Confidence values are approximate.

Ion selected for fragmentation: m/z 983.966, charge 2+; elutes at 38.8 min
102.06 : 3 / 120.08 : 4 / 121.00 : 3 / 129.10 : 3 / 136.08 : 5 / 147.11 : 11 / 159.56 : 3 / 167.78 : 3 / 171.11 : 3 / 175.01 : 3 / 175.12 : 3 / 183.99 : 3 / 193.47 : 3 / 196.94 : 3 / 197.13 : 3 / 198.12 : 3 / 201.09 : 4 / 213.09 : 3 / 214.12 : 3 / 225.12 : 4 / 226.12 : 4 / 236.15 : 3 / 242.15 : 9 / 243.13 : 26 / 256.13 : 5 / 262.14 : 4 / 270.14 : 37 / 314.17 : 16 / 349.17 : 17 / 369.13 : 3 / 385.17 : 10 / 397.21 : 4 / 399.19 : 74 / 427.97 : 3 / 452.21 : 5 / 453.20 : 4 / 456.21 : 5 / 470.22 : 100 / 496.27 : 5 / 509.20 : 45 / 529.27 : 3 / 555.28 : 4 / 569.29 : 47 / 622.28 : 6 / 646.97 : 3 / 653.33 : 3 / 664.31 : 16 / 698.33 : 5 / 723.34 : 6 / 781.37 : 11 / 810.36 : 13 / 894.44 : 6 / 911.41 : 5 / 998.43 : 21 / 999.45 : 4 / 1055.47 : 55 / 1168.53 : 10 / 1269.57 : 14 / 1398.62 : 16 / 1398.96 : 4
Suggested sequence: [+42.0106]-NLEAVETLGSTSTIC[+57.0215]SDK (prob. 99%)
PTMs: acetylation on the N-terminus and carbamidomethylation on C15; Share of listed intensity explained: 78%; Bond coverage: 15 of 17; Measured neutral mass: 1965.917 Da; Order taken from the database: N1-L2, T7-L8
Peak labels: {"102.06": "Imm-E", "129.10": "y1-H2O", "147.11": "y1", "171.11": "int(AV)", "201.09": "int(EA)", "225.12": "int(LE-H2O)", "242.15": "a2", "243.13": "int(LE)", "262.14": "y2", "270.14": "b2", "314.17": "int(LEA)", "349.17": "y3", "399.19": "b3", "452.21": "b4-H2O", "453.20": "b4-NH3", "470.22": "b4", "509.20": "y4", "569.29": "b5", "622.28": "y5", "698.33": "b6", "723.34": "y6", "781.37": "b7-H2O", "810.36": "y7", "911.41": "y8", "998.43": "y9", "1055.47": "y10", "1398.62": "y13"}

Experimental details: Taxonomy: Homo sapiens. Experimental condition: run type: fraction series; material: post-mortem brain tissue; clinical group: dementia; fraction: ERLIC fraction 15. Proteins were subjected to digestion with trypsin. How were the ions fragmented? By HCD.